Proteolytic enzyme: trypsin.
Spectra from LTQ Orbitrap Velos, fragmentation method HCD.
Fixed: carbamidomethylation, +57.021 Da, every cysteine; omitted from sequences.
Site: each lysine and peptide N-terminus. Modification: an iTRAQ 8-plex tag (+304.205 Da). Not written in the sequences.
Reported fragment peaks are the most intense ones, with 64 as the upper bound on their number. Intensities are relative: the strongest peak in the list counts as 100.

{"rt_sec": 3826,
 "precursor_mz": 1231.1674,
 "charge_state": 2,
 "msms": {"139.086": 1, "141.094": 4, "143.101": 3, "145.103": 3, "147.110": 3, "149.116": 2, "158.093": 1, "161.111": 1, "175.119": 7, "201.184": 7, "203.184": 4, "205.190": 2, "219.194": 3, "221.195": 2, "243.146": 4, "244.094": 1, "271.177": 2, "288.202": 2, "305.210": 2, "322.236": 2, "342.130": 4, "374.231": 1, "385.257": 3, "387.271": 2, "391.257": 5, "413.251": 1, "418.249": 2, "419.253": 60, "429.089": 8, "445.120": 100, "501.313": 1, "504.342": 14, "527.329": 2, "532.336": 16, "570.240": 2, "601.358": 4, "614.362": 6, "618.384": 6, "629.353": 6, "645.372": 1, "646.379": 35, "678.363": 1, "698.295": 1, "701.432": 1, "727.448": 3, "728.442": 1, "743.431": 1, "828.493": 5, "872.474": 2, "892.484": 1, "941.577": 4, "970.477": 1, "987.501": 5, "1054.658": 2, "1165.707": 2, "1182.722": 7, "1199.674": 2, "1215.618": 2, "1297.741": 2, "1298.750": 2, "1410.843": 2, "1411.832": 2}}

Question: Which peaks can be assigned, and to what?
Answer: 175.12 (y1 +R), 288.20 (y2 +I), 387.27 (y3 +V), 678.36 (y6 +SGM(ox)), 892.48 (y8 +TI), 419.25 (b1 +N), 532.34 (b2 +L), 646.38 (b3 +N), 743.43 (b4 +P), 872.47 (b5 +E), 987.50 (b6 +D), 1215.62 (b8 +ID), 158.09 (y1-17), 271.18 (y2-17), 527.33 (y5-64), 614.36 (y6-64), 727.45 (y7-64), 828.49 (y8-64), 941.58 (y9-64), 1054.66 (y10-64), 1182.72 (y11-64), 1297.74 (y12-64), 1410.84 (y13-64), 629.35 (b3-17), 970.48 (b6-17), 391.26 (a1), 504.34 (a2), 618.38 (a3), 244.09 (int DQ), 342.13 (int PED), 570.24 (int PEDID), 698.30 (int PEDIDQ), 305.21 (tag ion), 728.44 (y7-64 13C), 1298.75 (y12-64 13C), 1411.83 (y13-64 13C)

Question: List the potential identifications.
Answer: NLNPEDIDQLITISGM(ox)VIR
Estimated confidence: very high, 99%
Runners-up: none close

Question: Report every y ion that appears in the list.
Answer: y1, y2, y3, y6 and y8.

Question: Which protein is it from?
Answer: DNA replication licensing factor MCM4 (Mcm4, A6JSR9, Rattus norvegicus), residues 272 to 290; it is shared, with other genes numbering 1.

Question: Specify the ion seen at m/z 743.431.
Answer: m/z 743.431 represents b4, namely the first 4 residues (NLNP), charge 1+.

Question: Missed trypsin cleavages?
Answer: The peptide contains none.